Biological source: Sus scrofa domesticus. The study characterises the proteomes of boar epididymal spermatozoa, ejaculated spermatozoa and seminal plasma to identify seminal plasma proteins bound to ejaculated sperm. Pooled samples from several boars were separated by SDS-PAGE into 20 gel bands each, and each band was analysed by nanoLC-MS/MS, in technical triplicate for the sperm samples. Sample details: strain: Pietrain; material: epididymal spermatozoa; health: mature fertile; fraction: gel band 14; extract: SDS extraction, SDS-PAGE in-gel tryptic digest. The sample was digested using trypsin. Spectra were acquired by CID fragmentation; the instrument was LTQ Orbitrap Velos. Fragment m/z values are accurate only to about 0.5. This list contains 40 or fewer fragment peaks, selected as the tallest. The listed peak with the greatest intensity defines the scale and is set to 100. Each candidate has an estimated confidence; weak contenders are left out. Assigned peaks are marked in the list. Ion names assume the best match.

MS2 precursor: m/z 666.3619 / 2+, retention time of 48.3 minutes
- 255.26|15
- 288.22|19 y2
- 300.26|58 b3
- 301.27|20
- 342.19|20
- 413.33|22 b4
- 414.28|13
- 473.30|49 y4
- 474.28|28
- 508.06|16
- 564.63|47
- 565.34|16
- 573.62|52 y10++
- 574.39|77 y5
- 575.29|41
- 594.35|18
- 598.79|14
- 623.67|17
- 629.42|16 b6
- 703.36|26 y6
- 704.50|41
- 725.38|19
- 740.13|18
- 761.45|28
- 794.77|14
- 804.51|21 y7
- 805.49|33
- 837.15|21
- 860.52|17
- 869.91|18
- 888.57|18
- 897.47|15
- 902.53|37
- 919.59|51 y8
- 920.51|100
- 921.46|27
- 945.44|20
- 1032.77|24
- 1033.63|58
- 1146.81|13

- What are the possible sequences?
  SVLLDTETGQLR (confidence 99%)